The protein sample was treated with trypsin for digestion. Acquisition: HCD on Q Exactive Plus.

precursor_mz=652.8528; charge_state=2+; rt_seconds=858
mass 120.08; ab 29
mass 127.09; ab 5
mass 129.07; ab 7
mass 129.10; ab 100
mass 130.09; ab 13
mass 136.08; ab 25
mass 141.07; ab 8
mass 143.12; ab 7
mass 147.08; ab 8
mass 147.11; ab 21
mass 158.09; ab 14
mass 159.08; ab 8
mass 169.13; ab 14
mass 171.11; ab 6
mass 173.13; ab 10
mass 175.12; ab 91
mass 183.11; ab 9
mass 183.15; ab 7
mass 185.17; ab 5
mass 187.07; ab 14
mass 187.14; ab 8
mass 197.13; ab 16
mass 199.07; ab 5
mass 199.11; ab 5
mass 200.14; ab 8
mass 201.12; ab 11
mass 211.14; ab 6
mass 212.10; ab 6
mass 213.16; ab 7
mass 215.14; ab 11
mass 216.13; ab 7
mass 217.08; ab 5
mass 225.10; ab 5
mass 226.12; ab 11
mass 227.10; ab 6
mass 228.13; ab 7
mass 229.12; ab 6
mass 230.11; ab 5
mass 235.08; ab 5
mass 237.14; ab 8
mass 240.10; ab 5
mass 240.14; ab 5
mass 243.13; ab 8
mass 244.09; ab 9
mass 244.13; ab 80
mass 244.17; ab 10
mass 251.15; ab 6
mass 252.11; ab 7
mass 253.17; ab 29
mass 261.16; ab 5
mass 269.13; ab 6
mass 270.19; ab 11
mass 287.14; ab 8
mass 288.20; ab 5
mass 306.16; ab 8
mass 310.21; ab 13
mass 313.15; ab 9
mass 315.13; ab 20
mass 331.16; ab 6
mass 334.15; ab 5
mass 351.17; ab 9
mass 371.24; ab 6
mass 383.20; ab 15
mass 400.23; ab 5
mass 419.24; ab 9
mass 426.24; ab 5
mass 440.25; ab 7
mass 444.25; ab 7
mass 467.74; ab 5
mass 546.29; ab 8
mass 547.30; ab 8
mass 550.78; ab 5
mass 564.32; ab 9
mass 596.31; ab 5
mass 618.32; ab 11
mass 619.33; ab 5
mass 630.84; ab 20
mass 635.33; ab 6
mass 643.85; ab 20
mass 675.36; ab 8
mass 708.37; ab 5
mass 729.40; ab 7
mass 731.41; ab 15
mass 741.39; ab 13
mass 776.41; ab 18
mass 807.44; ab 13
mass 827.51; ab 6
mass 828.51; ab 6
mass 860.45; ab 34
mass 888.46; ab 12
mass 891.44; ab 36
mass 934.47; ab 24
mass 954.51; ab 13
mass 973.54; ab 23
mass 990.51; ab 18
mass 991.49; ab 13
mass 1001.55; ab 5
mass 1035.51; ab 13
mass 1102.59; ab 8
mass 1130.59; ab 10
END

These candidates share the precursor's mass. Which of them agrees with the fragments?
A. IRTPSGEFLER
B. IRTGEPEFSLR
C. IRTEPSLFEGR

(A)

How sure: very strong, 99%
Fragment annotation: 175.12 is y1 +R | 564.32 is y4 +FLE | 934.47 is y8 | 467.74 is y8++ | 1035.51 is y9 +T | 596.31 is y10++ +R | 270.19 is b2 +IR | 371.24 is b3 +T | 741.39 is b7 | 888.46 is b8 +F | 1001.55 is b9 +L | 1130.59 is b10 +E | 158.09 is y1-NH3 | 287.14 is y2-NH3 | 253.17 is b2-NH3 | 1102.59 is a10 | 643.85 is precursor-H2O++ | 120.08 is Imm-F
Probably co-isolated: ADQVDTQQLMR/2 at m/z 652.82, with 187.07 is b2 | 306.16 is y2 | 315.13 is b3 | 419.24 is y3 | 547.30 is y4 | 675.36 is y5 | 776.41 is y6 | 891.44 is y7 | 990.51 is y8